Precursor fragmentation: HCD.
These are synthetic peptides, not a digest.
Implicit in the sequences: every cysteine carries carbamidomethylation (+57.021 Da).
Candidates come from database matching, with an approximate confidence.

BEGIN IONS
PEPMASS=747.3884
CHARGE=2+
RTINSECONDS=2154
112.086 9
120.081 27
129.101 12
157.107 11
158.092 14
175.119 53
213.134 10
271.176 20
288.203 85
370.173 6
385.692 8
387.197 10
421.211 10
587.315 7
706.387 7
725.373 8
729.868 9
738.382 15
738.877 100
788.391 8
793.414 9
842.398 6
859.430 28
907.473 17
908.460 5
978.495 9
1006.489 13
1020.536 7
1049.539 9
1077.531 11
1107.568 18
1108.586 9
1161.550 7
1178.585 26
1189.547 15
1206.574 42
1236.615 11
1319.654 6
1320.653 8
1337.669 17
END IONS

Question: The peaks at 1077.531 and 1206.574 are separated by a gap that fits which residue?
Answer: Observed 129.043, residue mass 129.043, matched to glutamate (E).

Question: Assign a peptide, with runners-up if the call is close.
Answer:
1) RTESINSAFAELR | 99%

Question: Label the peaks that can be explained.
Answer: [(112.086, "R-NH3 immonium"), (120.081, "F immonium"), (157.107, "y1-H2O"), (158.092, "y1-NH3"), (175.119, "y1"), (271.176, "y2-NH3"), (288.203, "y2"), (370.173, "b3-NH3"), (385.692, "b7-H2O^2"), (387.197, "b3"), (421.211, "b8-H2O^2"), (587.315, "b5"), (706.387, "y6"), (738.382, "precursor-H2O^2"), (738.877, "precursor-NH3^2"), (788.391, "b7"), (793.414, "y7"), (842.398, "b8-NH3"), (859.430, "b8"), (907.473, "y8"), (978.495, "a9"), (1006.489, "b9"), (1020.536, "y9"), (1049.539, "a10"), (1077.531, "b10"), (1107.568, "y10"), (1178.585, "a11"), (1189.547, "b11-NH3"), (1206.574, "b11"), (1236.615, "y11"), (1319.654, "b12"), (1320.653, "y12-NH3"), (1337.669, "y12")]

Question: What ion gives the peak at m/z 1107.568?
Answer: The m/z 1107.568 peak is y10, meaning the last 10 residues (SINSAFAELR), charge 1+.

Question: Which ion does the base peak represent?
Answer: Ion: precursor-NH3^2. m/z: 738.877. Corresponds to the whole peptide after loss of ammonia.

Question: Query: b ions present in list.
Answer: b3, b5, b7, b8, b9, b10, b11 and b12.